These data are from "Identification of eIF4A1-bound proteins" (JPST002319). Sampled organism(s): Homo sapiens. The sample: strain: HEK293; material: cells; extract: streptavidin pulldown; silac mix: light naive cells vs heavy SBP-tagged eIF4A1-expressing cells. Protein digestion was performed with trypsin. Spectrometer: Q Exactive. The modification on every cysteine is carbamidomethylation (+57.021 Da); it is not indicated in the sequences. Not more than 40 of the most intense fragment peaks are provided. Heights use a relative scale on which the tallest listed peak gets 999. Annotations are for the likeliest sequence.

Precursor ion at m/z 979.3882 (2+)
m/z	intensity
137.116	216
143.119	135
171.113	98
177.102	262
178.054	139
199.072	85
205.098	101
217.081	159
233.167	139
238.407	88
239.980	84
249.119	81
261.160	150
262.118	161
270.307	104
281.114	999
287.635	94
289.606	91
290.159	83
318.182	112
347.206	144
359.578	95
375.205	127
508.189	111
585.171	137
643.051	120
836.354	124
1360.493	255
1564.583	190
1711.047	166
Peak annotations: 281.114 -> y2 | 1360.493 -> b12 | 1564.583 -> b14 | 262.118 -> int GFG | 318.182 -> int FGL | 375.205 -> int GFGL
Sequences that fit:
1. K(+8)EESEESDDDMGFGLFD | 0.60
2. other | 0.40